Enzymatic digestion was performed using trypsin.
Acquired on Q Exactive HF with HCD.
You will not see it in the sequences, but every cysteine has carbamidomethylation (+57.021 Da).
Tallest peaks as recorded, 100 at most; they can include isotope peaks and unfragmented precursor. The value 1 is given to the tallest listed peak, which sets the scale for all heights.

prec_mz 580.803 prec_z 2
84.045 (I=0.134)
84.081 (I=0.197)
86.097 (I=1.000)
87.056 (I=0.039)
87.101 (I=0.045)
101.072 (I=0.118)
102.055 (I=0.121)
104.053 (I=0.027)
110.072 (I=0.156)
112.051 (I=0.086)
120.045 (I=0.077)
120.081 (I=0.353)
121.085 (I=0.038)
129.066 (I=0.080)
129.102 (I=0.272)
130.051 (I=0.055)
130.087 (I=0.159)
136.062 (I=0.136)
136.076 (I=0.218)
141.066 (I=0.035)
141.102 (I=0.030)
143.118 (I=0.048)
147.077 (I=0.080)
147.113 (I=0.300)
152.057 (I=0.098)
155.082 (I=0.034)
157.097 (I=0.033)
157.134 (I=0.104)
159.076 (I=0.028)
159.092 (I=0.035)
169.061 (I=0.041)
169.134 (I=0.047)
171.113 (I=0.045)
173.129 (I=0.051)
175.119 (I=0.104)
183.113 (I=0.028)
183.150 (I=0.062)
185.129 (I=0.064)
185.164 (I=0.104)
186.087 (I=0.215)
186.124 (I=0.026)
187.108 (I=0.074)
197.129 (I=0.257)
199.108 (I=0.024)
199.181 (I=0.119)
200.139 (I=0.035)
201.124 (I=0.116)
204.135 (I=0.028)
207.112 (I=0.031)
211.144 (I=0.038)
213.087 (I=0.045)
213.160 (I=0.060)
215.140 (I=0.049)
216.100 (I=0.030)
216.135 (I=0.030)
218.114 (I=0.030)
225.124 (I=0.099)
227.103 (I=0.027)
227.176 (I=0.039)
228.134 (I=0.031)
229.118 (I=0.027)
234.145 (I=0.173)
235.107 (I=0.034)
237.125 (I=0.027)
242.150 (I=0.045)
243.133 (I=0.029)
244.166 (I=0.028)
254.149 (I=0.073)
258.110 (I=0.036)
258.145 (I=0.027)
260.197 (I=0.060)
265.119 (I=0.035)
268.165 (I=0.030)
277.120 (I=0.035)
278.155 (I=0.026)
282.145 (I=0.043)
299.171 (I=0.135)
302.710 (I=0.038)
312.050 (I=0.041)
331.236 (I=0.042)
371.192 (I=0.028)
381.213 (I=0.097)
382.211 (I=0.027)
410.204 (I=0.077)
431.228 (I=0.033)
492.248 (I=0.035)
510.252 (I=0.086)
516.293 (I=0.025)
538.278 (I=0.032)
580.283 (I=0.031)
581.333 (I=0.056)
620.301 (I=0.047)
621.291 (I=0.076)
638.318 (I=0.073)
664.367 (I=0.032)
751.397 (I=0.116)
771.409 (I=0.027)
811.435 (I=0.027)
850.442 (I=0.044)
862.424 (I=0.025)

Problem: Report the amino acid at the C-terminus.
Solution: The residue is lysine (K).

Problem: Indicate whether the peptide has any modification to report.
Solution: Yes, it bears cyclisation to pyroglutamate on the N-terminus.

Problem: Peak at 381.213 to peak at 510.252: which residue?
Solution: Observed 129.039, residue mass 129.043, matched to glutamate (E).

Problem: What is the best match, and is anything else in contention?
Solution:
1) [Gln->pyro-Glu]-QIGQLQEFSK - 99%

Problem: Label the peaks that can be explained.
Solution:
147.113,y1
234.145,y2
381.213,y3
510.252,y4
638.318,y5
751.397,y6
225.124,b2
282.145,b3
410.204,b4
129.102,y1-H2O
130.087,y1-NH3
216.135,y2-H2O
492.248,y4-H2O
620.301,y5-H2O
621.291,y5-NH3
862.424,y7-NH3
431.228,y7-H2O^2
207.112,b2-H2O
265.119,b3-NH3
84.045,a1
197.129,a2
254.149,a3
382.211,a4
143.118,internal IG-CO
171.113,internal IG
186.087,internal GQ
235.107,internal FS
242.150,internal QL
258.110,internal QE
277.120,internal EF
299.171,internal IGQ
371.192,internal LQE
84.081,imm K-NH3
86.097,imm L/I
101.072,imm Q
102.055,imm E
120.081,imm F
87.101,imm L/I isotope
121.085,imm F isotope

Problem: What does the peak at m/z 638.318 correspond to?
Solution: That's y5 at m/z 638.318, in other words the last 5 residues (QEFSK), charge 1+.

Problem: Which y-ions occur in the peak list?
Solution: y1, y2, y3, y4, y5 and y6.

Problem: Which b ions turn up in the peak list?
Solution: b2, b3 and b4.